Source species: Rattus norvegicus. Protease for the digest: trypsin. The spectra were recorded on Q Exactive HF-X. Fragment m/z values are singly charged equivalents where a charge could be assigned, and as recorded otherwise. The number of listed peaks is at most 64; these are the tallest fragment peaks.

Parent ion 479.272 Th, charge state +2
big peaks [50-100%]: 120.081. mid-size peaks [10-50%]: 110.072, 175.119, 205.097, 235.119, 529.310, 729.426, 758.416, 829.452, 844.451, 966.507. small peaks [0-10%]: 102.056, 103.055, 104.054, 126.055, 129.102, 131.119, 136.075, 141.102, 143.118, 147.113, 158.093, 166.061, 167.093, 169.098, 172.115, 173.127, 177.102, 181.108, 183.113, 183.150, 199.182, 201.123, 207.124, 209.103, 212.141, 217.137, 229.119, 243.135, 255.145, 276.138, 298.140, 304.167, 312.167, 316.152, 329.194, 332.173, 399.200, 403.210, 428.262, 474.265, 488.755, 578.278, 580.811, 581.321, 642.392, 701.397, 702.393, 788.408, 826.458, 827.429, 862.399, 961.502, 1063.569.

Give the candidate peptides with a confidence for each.
LN[+0.9840]SLTVGPR
Chance of being right: 0.99

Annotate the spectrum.
175.119	y1
329.194	y3
428.262	y4
529.310	y5
642.392	y6
729.426	y7
844.451	y8
229.119	b2
316.152	b3
158.093	y1-NH3
255.145	y2-NH3
312.167	y3-NH3
827.429	y8-NH3
298.140	b3-H2O
201.123	a2

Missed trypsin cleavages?
Zero missed sites.

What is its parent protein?
Catalase (CAT, P00432, Bos taurus), residues 39 to 47.